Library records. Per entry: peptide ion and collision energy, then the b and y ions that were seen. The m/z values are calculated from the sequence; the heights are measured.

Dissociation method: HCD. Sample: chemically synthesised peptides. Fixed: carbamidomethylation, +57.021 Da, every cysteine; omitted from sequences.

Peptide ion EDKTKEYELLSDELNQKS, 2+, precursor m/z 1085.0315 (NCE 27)
1032.510   100 b17++
920.432   69 y8
962.997   63 y16++
1023.463   56 b8
1249.631   54 b10
1033.516   47 y9
718.373   41 y6
1136.547   30 b9
968.463   30 b16++
476.246   29 y4
234.145   25 y2
1146.600   25 y10
731.357   24 b6
474.219   23 b4
1275.643   21 y11
1438.706   21 y12
894.420   20 b7
589.330   18 y5
602.314   18 b5
1020.510   18 y17++
1567.749   17 y13
833.400   17 y7
1451.690   17 b12
373.172   14 b3
362.203   14 y3
1693.817   11 b14
898.949   11 y15++
904.433   10 b15++
1336.663   10 b11
1695.844   9 y14
1580.733   8 b13
1807.860   8 b15
848.425   6 y14++
1796.891   5 y15
847.412   4 b14++
790.870   3 b13++
726.349   2 b12++
245.077   2 b2

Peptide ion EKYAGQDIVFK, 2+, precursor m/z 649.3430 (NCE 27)
1040.541   100 y9
877.478   67 y8
806.441   56 y7
294.181   42 y2
421.208   39 b3
584.822   29 y10++
258.145   19 b2
147.113   19 y1
393.250   17 y3
506.334   16 y4
492.245   14 b4
1004.505   10 b9
621.361   10 y5
792.352   7 b7
749.419   7 y6
1151.573   5 b10
905.436   5 b8
520.774   3 y9++
677.325   2 b6
549.267   2 b5
453.222   1 b8++
502.756   1 b9++
396.680   1 b7++

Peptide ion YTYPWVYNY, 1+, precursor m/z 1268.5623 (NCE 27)
841.388   100 y6
810.382   37 b6
1004.451   24 y7
711.314   15 b5
525.234   10 b4
973.445   9 b7
296.124   8 y2
459.187   7 y3
558.256   7 y4
428.182   6 b3
1087.488   4 b8
265.118   4 b2
744.335   3 y5
1105.499   1 y8

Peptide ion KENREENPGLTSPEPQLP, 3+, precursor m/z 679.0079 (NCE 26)
791.379   100 b14++
903.935   74 b16++
116.071   46 y1
960.477   35 b17++
229.155   17 y2
839.905   6 b15++
900.417   5 b7
454.266   4 y4
634.815   4 b11++
450.712   3 b7++

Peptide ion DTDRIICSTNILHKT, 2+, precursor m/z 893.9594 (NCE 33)
834.430   100 b14++
1402.699   61 b12
385.219   52 y3
248.160   36 y2
1176.531   35 b10
1289.615   33 b11
770.383   31 b13++
645.311   22 b11++
836.446   19 y14++
714.378   16 b6
588.769   16 b10++
498.303   14 y4
1062.488   11 b9
601.294   11 b5
488.210   10 b4
728.409   7 y12++

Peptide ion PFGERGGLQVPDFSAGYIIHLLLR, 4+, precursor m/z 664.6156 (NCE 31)
807.954   100 y14++
471.743   97 b9++
538.972   62 y14+++
521.277   30 b10++
1041.548   29 b10
651.430   27 y5
942.479   26 b9
764.514   25 y6
701.914   25 y12++
759.427   19 y13++
514.371   16 y4
1097.683   15 y9
804.445   15 y22+++
857.488   12 y15++
814.421   11 b8
628.380   11 y11++
245.128   11 b2
175.119   10 y1
401.287   9 y3
326.219   9 y5++
1168.720   6 y10
584.864   5 y10++
288.203   5 y2
785.438   4 y21+++
407.714   4 b8++

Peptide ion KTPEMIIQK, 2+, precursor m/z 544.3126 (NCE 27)
858.475   100 y7
429.741   32 y7++
959.523   23 y8
230.150   19 b2
480.265   9 y8++
941.512   8 b8
147.113   6 y1
813.454   5 b7
275.171   5 y2
388.255   5 y3
632.380   4 y5
700.370   3 b6
761.423   3 y6
501.340   2 y4
587.286   1 b5

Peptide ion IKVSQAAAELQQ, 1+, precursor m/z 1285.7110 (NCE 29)
1011.583   100 b10
898.499   97 b9
1139.642   92 b11
769.457   56 b8
698.420   49 b7
627.382   30 b6
730.373   11 y7
556.345   11 b5
275.135   9 y2
945.464   6 y9
1044.532   5 y10
388.219   5 y3
858.432   4 y8
588.299   4 y5
659.336   4 y6
341.255   3 b3
1172.627   3 y11
147.076   3 y1
517.262   2 y4
242.186   2 b2